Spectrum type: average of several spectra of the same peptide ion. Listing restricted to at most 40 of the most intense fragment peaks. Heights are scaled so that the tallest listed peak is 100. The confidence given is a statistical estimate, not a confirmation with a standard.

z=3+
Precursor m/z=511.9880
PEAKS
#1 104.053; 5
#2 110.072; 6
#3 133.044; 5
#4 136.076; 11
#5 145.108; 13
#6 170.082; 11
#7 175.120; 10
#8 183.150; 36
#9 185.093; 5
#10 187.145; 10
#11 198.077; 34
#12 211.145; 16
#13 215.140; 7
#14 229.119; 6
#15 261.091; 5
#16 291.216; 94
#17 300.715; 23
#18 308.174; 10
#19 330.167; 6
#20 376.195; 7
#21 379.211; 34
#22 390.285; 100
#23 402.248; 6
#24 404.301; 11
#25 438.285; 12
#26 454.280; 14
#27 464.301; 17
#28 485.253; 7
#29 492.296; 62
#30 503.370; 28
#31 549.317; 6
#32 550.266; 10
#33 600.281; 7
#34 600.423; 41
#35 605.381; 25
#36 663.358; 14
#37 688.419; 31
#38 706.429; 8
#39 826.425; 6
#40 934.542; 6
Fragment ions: 136.08 imm. Y, 145.11 tag ion, 183.15 PI-CO internal, 187.15 LT-CO internal, 211.15 PI internal, 215.14 LT internal, 229.12 LD internal, 291.22 y1, 300.72 y4++, 308.17 b1, 330.17 TLD internal, 379.21 b2, 390.29 y2, 464.30 a3, 492.30 b3, 503.37 y3, 600.42 y4, 605.38 b4, 688.42 b5-H2O, 706.43 b5, 934.54 b7
Rank 1: (itraq4)-YAILTLDPIVK(itraq4)
Est. probability: 99%
Monoisotopic mass: 1532.9422 Da | Matched intensity: 76% | Cleavages seen: 9 of 10

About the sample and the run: Taxonomy: Plasmodium falciparum. Fragmentation by HCD.